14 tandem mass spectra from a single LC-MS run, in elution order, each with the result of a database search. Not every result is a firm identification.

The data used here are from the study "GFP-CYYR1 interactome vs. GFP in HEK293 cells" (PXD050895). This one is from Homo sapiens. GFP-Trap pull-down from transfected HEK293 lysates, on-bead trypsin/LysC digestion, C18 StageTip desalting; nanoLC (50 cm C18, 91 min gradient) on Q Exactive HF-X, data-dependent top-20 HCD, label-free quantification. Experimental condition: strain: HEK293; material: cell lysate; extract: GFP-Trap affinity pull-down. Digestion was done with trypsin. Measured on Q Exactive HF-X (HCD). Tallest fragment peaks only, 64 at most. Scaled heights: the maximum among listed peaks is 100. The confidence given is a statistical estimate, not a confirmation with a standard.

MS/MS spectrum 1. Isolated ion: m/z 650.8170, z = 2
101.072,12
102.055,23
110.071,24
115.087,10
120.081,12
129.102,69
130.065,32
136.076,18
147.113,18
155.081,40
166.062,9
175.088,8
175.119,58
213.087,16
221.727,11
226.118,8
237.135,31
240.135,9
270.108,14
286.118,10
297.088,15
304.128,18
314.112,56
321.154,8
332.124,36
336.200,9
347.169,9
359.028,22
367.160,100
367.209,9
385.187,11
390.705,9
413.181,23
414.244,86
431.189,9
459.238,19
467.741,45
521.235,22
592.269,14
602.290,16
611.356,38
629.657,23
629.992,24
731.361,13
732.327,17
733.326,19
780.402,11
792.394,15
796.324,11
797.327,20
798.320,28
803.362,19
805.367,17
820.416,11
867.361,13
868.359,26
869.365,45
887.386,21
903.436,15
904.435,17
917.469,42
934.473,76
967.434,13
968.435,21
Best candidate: PGPDPGPGPDPAAR
Confidence in the match: leaning
Neutral mass: 1299.619 Da
Fragment annotation:
b4: 367.160
y4: 414.244
y10: 934.473
y1: 175.119
b10-H2O: 869.365
y10²⁺: 467.741
b2: 155.081
b6: 521.235
b10: 887.386
y13²⁺: 602.290
internal GPD: 270.108
y8: 780.402
internal PAA: 240.135
y8²⁺: 390.705

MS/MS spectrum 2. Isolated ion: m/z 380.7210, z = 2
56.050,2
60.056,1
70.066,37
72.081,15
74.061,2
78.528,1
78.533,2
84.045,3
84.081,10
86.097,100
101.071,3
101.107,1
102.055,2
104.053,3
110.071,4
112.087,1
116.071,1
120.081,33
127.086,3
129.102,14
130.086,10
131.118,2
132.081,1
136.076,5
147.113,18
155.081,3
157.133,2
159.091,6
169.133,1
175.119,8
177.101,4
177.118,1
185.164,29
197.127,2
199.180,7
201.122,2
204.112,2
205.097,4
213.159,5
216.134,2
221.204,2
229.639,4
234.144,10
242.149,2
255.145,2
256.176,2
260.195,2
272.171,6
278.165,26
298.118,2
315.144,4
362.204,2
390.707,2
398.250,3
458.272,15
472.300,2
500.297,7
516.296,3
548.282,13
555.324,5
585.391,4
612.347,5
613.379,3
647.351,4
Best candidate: LVWGASK
Confidence in the match: confident
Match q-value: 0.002 | Protein: Elongation factor 1-delta (EEF1D, P29692) | Protein positions: 226-232 | Protein's organism: Homo sapiens | Neutral mass: 759.427 Da
Fragment annotation:
L/I immonium: 86.097
a2: 185.164
y1: 147.113
V immonium: 72.081
y1-H2O: 129.102
y5: 548.282
y2: 234.144
y1-NH3: 130.086
K-NH3 immonium: 84.081
W immonium: 159.091
b2: 213.159
y6: 647.351
internal WGA: 315.144
y2-H2O: 216.134
y4: 362.204
K immonium: 101.107

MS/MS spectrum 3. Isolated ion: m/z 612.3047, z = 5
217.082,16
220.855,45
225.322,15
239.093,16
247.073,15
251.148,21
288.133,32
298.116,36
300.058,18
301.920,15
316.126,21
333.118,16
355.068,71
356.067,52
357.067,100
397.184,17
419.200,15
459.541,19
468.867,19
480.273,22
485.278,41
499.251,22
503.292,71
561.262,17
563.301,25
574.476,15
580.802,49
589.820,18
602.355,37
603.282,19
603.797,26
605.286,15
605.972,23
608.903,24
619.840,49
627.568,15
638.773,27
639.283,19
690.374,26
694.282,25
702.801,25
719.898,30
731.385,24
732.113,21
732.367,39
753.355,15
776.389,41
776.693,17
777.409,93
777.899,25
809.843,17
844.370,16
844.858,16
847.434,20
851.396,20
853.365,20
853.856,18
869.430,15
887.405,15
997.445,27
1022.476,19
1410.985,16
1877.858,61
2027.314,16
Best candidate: MDEQKNHHQQQVDSIIKEHEVSIQR with an M+1 precursor
Confidence in the match: fairly confident
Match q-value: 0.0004 | Protein: Golgin subfamily A member 4 (GOLGA4, Q13439) | Protein positions: 725-749 | Protein's organism: Homo sapiens | Neutral mass: 3056.487 Da (M+1 peak)
Fragment annotation:
y13²⁺: 777.409
y4: 503.292
y10²⁺: 619.840
y4-H2O: 485.278
y5: 602.355
y12²⁺: 719.898
b10²⁺: 638.773
y9²⁺: 563.301
b11-NH3²⁺: 694.282
b11²⁺: 702.801
y6: 731.385
y8²⁺: 499.251
y12³⁺: 480.273
b14²⁺: 853.365
b11³⁺: 468.867
b13²⁺: 809.843
b14-H2O²⁺: 844.370
b14-NH3²⁺: 844.858
b2: 247.073

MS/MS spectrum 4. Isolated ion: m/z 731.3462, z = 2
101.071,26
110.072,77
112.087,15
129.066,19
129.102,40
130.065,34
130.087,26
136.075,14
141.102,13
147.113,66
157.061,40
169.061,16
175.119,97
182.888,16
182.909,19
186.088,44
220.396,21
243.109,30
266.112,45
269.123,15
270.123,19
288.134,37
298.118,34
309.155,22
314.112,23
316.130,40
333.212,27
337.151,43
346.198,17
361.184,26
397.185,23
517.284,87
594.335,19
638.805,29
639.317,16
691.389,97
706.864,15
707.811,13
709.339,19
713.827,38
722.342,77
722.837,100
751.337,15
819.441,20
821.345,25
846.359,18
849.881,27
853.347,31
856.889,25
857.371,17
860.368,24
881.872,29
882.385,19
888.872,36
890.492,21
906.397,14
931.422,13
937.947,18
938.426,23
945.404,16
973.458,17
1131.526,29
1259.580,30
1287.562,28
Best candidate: GQGAGTLNMDRGER
Confidence in the match: fairly confident
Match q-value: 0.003 | Protein: Cysteine and glycine-rich protein 2 (CSRP2, Q16527) | Protein positions: 74-87 | Protein's organism: Homo sapiens | Neutral mass: 1460.678 Da
Fragment annotation:
precursor-NH3²⁺: 722.837
y1: 175.119
y4: 517.284
precursor-H2O²⁺: 722.342
b2: 186.088
y12-NH3: 1259.580
b3: 243.109
y12²⁺: 638.805
y10-NH3: 1131.526
b13: 1287.562
y3: 361.184
Q immonium: 101.071
y7-NH3: 860.368
y8-NH3: 973.458
b2-NH3: 169.061
b10: 945.404
R-NH3 immonium: 112.087

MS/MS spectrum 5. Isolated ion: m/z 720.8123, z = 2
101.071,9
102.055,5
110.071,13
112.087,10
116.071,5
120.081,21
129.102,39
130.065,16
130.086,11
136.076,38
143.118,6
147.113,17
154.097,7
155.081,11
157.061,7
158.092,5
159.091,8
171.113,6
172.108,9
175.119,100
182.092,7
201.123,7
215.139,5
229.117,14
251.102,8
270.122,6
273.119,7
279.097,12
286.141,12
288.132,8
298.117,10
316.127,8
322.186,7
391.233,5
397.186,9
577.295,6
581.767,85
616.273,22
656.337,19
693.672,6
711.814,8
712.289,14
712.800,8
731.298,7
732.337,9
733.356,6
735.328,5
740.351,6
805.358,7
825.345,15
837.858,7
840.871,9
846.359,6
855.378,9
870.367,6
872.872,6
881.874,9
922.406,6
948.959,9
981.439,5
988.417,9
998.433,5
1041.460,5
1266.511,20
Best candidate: YDFQRDYYDR
Confidence in the match: confident
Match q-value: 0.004 | Protein: Heterogeneous nuclear ribonucleoproteins C1/C2 (HNRNPC, P07910) | Protein positions: 126-135 | Protein's organism: Homo sapiens | Neutral mass: 1439.610 Da
Fragment annotation:
y1: 175.119
y8²⁺: 581.767
Y immonium: 136.076
y4: 616.273
F immonium: 120.081
b9: 1266.511
b6: 825.345
precursor-NH3²⁺: 712.289
b2: 279.097
R-NH3 immonium: 112.087
Q immonium: 101.071
b7: 988.417
precursor-H2O²⁺: 711.814
a2: 251.102
y2-NH3: 273.119
y5: 731.298
y6-NH3: 870.367
y1-NH3: 158.092
y7-NH3: 998.433

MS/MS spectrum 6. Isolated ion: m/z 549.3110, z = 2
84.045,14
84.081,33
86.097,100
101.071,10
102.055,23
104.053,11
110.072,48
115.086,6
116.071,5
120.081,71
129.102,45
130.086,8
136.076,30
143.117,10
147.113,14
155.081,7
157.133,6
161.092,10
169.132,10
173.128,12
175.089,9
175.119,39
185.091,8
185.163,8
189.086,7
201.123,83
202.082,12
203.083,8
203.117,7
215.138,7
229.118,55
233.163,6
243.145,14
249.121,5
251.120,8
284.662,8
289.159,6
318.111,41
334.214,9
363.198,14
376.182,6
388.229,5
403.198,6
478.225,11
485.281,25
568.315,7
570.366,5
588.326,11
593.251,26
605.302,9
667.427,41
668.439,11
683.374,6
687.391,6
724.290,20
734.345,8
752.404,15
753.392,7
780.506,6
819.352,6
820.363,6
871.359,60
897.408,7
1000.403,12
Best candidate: VCDIPPRGLK
Confidence in the match: leaning
Neutral mass: 1096.607 Da
Fragment annotation:
L/I immonium: 86.097
y1-H2O: 129.102
b3: 318.111
y6: 667.427
K-NH3 immonium: 84.081
y1: 147.113
y6²⁺: 334.214
a2: 175.089
y1-NH3: 130.086
b2: 203.083
y7: 780.506
y5: 570.366

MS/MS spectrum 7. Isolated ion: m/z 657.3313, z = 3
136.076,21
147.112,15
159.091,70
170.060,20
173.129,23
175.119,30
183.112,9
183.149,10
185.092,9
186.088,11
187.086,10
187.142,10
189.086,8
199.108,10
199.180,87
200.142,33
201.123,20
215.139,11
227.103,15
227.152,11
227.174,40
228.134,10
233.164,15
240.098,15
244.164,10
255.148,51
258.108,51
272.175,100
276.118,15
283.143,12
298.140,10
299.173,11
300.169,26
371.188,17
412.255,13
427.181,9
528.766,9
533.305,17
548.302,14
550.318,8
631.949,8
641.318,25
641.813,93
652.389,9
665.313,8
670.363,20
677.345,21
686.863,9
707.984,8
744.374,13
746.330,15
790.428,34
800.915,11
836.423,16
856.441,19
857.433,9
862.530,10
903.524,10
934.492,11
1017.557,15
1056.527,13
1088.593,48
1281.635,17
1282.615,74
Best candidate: WLSTSIPEAQ(deam)WHSSLAR
Confidence in the match: fairly confident
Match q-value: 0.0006 | Protein: Fatty acid synthase (FASN, P49327) | Protein positions: 712-728 | Protein's organism: Homo sapiens | Neutral mass: 1968.972 Da
Fragment annotation:
a2: 272.175
y11²⁺: 641.813
y11: 1282.615
W immonium: 159.091
internal STS-H2O: 258.108
y1: 175.119
b2: 300.169
y6: 670.363
y7: 856.441
y5: 533.305
internal STS: 276.118
y9: 1056.527
internal PEA: 298.140
y9²⁺: 528.766
internal PEAQ(deam): 427.181

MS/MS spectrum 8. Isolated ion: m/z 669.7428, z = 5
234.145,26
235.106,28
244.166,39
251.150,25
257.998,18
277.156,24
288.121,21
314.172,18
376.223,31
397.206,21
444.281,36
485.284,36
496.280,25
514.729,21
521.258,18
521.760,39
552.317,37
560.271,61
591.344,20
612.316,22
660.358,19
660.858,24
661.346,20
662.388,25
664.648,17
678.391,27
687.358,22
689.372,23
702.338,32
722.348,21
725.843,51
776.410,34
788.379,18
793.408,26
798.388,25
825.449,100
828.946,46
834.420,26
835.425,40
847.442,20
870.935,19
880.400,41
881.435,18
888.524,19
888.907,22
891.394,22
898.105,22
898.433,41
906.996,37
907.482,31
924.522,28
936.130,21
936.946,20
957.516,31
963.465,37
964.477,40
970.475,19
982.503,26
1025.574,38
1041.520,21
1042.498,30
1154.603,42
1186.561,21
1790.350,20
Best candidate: SEATWGRVPSDPFTGVAFTPHSQPLPHPSLK with an M+1 precursor
Confidence in the match: fairly confident
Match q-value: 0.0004 | Protein: RING finger protein 37 (UBOX5, O94941) | Protein positions: 295-325 | Protein's organism: Homo sapiens | Neutral mass: 3343.678 Da (M+1 peak)
Fragment annotation:
y15²⁺: 828.946
y17²⁺: 906.996
y10²⁺: 552.317
y4: 444.281
y18²⁺: 957.516
y6: 678.391
y12-NH3²⁺: 660.858
b11: 1186.561
b3: 288.121
b17-H2O²⁺: 870.935
y12-H2O²⁺: 660.358
y8: 888.524
b7: 788.379

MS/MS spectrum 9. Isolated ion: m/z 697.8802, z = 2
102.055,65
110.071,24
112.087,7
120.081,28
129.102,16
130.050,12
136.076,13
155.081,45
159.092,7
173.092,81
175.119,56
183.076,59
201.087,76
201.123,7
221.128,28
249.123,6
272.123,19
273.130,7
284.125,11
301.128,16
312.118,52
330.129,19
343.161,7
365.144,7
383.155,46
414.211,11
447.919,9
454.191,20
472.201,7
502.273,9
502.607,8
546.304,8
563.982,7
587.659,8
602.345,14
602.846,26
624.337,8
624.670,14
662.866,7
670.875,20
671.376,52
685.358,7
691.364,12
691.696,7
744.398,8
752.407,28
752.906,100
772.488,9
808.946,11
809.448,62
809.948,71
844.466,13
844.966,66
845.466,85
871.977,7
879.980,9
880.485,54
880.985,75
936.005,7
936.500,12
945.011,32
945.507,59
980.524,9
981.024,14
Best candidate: TFNCGVGAVLVVSK with an M+1 precursor
Confidence in the match: tentative
Other candidates: STPPVRGRAGPSGR - doubtful
More than one peptide fits the precursor and some of the fragments.
Neutral mass: 1393.746 Da (M+1 peak)
Fragment annotation, taking the likeliest candidate:
a2: 221.128
F immonium: 120.081
y1-H2O: 129.102
y8: 772.488
b2: 249.123

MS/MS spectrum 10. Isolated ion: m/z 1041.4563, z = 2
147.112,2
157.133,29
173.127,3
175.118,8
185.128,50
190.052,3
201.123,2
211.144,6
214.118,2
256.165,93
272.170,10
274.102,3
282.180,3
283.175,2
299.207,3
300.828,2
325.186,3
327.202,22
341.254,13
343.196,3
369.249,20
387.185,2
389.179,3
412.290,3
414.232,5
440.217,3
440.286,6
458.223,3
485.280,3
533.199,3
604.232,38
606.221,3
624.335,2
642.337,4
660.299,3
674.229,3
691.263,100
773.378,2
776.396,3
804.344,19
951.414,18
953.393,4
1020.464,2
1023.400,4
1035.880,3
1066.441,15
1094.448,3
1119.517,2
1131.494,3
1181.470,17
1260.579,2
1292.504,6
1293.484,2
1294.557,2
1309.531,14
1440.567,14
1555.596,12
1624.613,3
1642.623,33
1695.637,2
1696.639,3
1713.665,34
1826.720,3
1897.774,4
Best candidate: AIAIASDMQD(-h2o)DFISP(ox)CGACR
Confidence in the match: tentative
Neutral mass: 2080.898 Da
Fragment annotation:
y7-H2O: 691.263
b3: 256.165
b2: 185.128
y16: 1713.665
y15: 1642.623
a2: 157.133
b4: 369.249
y8-H2O: 804.344
y9-H2O: 951.414
y11: 1181.470
y10-H2O: 1066.441
y13: 1440.567
y12: 1309.531
a4: 341.254
y14: 1555.596
y1: 175.118
b5: 440.286
y12-NH3: 1292.504
b7: 642.337
y18: 1897.774
internal AIAS: 343.196
y15-H2O: 1624.613
internal ASD: 274.102
a5: 412.290
y16-NH3: 1696.639
internal IS-CO: 173.127
internal IS: 201.123
b7-H2O: 624.335
internal IASD: 387.185
b8: 773.378
y16-H2O: 1695.637

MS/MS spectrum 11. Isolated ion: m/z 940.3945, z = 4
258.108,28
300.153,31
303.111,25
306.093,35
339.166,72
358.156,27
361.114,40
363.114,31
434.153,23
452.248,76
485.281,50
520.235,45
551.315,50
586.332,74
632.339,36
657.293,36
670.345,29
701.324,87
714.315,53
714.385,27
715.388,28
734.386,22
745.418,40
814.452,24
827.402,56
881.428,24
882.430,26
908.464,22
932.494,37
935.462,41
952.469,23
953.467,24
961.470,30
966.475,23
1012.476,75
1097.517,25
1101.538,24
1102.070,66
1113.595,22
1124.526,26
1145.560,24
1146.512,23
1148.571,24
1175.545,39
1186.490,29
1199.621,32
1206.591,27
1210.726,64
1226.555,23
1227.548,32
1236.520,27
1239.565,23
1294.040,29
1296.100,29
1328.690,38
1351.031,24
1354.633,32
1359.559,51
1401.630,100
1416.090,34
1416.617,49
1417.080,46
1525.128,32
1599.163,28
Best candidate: MACGAEFSMIM(ox)D(-h2o)CKGNLYSFGCPEYGQLGHNSDGK
Confidence in the match: doubtful
Other candidates: MACGAEFSMIM(ox)DCKGNLYS(-h2o)FGCPEYGQLGHNSDGK - doubtful; MACGAEFSM(ox)IMD(-h2o)CKGNLYSFGCPEYGQLGHNSDGK - doubtful; MACGAEFS(-h2o)MIM(ox)DCKGNLYSFGCPEYGQLGHNSDGK - doubtful
Positional isomers that this scan does not fully resolve.
Neutral mass: 3757.549 Da
Fragment annotation, taking the likeliest candidate:
y13: 1401.630
y13²⁺: 701.324
y10: 1012.476
y8: 827.402
y7: 714.315
y25²⁺: 1359.559
y5: 520.235
internal CGAE: 361.114
y11: 1175.545
y6: 657.293
b3: 306.093
y26²⁺: 1416.090
y28²⁺: 1525.128
b4: 363.114
internal GAE: 258.108
internal ACGA: 303.111
b5: 434.153

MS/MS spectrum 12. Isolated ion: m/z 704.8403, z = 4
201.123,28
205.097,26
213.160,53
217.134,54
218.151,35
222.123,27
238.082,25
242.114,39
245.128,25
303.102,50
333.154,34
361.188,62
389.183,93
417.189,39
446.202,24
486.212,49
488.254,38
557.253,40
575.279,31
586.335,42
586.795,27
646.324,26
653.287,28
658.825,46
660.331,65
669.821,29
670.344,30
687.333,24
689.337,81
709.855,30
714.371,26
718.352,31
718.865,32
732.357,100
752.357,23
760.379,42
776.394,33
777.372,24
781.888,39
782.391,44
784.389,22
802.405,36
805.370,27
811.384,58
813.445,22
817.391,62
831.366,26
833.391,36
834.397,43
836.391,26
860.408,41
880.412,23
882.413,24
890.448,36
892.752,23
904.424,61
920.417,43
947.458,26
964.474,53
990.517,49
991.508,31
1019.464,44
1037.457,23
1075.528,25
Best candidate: SGPFGQVFRPDNFIFGQCGAGNNWAK with an M+2 precursor
Confidence in the match: fairly confident
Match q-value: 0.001 | Protein: Tubulin beta-8 chain (TUBB8, Q3ZCM7) | Protein positions: 78-103 | Protein's organism: Homo sapiens | Neutral mass: 2815.332 Da (M+2 peak)
Fragment annotation:
b4: 389.183
y6: 689.337
y8: 817.391
a4: 361.188
internal NNWA: 486.212
b14²⁺ iso1: 782.391
b19-NH3²⁺: 1019.464
y9: 920.417
y7: 760.379
b14²⁺: 781.888
b3: 242.114
y2: 218.151
internal FGQ: 333.154
y2-NH3: 201.123
y15-NH3²⁺: 805.370
b5: 446.202

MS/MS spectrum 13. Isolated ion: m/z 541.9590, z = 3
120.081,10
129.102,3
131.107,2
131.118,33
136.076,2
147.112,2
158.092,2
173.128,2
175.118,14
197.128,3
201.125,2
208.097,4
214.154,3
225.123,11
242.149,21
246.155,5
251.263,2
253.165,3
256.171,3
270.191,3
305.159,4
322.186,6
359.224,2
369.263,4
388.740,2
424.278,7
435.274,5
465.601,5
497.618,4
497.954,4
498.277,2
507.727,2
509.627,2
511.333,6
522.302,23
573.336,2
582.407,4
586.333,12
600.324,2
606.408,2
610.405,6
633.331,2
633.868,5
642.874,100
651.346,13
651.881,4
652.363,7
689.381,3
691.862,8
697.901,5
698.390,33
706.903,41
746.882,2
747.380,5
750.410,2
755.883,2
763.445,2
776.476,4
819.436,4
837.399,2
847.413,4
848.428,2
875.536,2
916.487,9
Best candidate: LQLRVPS(ph)VESLFR
Confidence in the match: confident
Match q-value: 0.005 | Protein: Golgin subfamily A member 4 (GOLGA4, Q13439) | Protein positions: 65-77 | Protein's organism: Homo sapiens | Neutral mass: 1622.855 Da
Fragment annotation:
y11-H3PO4²⁺: 642.874
y12-H3PO4²⁺: 706.903
y4: 522.302
b2: 242.149
y1: 175.118
y5: 651.346
y10-H3PO4²⁺: 586.333
b2-NH3: 225.123
F immonium: 120.081
y8-H3PO4: 916.487
y11²⁺: 691.862
y2: 322.186
b5: 610.405
b4: 511.333
y3: 435.274
y12-NH3²⁺: 747.380
b7-H3PO4: 776.476
y7-H3PO4: 819.436
a5: 582.407
y2-NH3: 305.159
internal VP: 197.128
a2: 214.154
internal LR: 270.191
b4²⁺: 256.171
y5-H2O: 633.331
y1-NH3: 158.092
y6: 750.410
b8-H3PO4: 875.536
y8²⁺: 507.727
y12²⁺: 755.883
internal SL: 201.125
internal SL-CO: 173.128
y12-H2O²⁺: 746.882
b7-H3PO4²⁺: 388.740

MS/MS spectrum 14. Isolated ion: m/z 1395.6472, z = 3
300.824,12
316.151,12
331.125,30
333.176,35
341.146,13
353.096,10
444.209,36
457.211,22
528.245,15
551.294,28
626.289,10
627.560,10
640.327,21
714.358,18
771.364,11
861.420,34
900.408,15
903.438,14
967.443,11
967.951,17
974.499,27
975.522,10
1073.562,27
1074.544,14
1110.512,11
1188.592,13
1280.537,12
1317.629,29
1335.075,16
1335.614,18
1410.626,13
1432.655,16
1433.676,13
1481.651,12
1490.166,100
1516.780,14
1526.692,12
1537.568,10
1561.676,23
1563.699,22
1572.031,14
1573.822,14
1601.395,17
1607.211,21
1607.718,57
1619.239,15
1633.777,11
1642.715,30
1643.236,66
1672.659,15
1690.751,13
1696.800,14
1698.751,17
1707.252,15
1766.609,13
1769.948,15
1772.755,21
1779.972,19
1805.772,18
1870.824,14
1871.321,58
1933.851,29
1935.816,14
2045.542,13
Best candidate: LSDQPVMEASFPNVSSFEWVKDEEDEDVLFYTFQR with an M+1 precursor
Confidence in the match: confident
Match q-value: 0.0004 | Protein: Prolyl endopeptidase-like (PREPL, Q4J6C6) | Protein positions: 189-223 | Protein's organism: Homo sapiens | Neutral mass: 4183.920 Da (M+1 peak)
Fragment annotation:
y24²⁺: 1490.166
y31²⁺ iso1: 1871.321
y26²⁺ iso1: 1607.718
b4: 444.209
y6: 861.420
y27²⁺: 1642.715
y15: 1933.851
y10: 1317.629
y4: 551.294
y8: 1073.562
y7: 974.499
y12: 1561.676
y25²⁺: 1563.699
y26²⁺: 1607.211
b6: 640.327
y29²⁺: 1772.755
y5: 714.358
y14: 1805.772
y28-NH3²⁺: 1698.751
y15²⁺ iso1: 967.951
y11: 1432.655
y21²⁺: 1335.075
internal PVMEA: 528.245
y28²⁺: 1707.252
b8: 900.408
y31²⁺: 1870.824
y9: 1188.592
y13: 1690.751
b3: 316.151
y24-NH3²⁺: 1481.651
b7: 771.364
y27-H2O²⁺: 1633.777
y15²⁺: 967.443